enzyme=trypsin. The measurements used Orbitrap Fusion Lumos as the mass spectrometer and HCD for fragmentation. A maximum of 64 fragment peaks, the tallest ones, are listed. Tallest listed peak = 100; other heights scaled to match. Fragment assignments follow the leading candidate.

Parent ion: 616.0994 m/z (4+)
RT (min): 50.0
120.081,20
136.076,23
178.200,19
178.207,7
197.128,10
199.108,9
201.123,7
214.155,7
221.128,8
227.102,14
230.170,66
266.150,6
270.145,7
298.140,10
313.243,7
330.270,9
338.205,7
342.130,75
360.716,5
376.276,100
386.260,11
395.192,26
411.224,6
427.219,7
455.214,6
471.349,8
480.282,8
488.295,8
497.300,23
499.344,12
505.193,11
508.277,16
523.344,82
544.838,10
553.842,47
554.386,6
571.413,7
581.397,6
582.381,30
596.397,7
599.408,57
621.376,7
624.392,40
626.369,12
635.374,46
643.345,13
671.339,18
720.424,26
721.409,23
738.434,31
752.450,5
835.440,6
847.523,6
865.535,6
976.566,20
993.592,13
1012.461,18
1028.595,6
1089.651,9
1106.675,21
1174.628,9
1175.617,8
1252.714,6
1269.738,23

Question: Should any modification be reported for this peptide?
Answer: Yes, list a TMT 6/10/11-plex tag on K3 and a TMT 6/10/11-plex tag on K17.

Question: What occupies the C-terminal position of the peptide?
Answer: Lysine, symbol K.

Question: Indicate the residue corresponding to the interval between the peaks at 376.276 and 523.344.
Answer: Between the peaks lies a gap of 147.068, matching phenylalanine (F), for which the residue mass is 147.068.

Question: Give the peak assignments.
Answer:
376.276  y1
523.344  y2
624.392  y3
738.434  y4
599.408  b3
993.592  b7
497.300  b7^2
1106.675  b8
553.842  b8^2
1269.738  b9
635.374  b9^2
720.424  y4-H2O
721.409  y4-NH3
360.716  y4-H2O^2
1174.628  y8-H2O
1175.617  y8-NH3
581.397  b3-H2O
582.381  b3-NH3
847.523  b6-NH3
976.566  b7-NH3
488.295  b7-H2O^2
1089.651  b8-NH3
544.838  b8-H2O^2
1252.714  b9-NH3
626.369  b9-H2O^2
214.155  a2
571.413  a3
199.108  internal PE-CO
227.102  internal PE
266.150  internal PPA
298.140  internal PAE
342.130  internal PED
395.192  internal PPAE
411.224  internal PAEL
455.214  internal PEDI
471.349  internal LK(+229.16)
505.193  internal YPED
508.277  internal PPAEL
671.339  internal PPAELY
120.081  immonium F
136.076  immonium Y
230.170  tag ion

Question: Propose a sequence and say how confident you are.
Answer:
1. QLK(+229.16)PPAELYPEDINTFK(+229.16), 99%